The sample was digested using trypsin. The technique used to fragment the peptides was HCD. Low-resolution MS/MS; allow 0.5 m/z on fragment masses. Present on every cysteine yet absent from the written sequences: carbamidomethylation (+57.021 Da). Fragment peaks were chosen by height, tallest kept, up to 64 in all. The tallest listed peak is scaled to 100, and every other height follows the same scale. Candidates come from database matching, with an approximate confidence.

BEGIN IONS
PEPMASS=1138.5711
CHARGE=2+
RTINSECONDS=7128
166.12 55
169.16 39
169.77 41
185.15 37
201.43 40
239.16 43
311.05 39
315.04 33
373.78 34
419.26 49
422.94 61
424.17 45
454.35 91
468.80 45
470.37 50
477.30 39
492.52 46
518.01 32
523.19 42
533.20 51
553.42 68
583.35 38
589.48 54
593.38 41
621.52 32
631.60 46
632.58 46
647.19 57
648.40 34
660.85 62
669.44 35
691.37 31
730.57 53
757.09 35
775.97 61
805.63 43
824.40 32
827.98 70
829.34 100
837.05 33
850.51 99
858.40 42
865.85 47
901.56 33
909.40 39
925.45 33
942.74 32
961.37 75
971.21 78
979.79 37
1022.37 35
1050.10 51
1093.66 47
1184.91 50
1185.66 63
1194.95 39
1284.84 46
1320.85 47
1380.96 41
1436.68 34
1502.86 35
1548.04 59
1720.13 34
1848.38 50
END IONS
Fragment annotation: 730.57 = y6 or b7, 1848.38 = y16, 1093.66 = b10, 1284.84 = y11, 631.60 = y5, 169.16 = b2-H2O, 583.35 = b6
Peptide call: EGELPGFDFTPLDQVEILEK (90%)
Explained intensity: 11% | Bond coverage: 5 of 19 | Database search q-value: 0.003 | From protein: Serine--tRNA ligase (serS, Q9RUV5) | Protein's organism: Deinococcus radiodurans | Residues the ladder does not order: E1-L4, P5-G6, F7-F9, P11-V15, E16-K20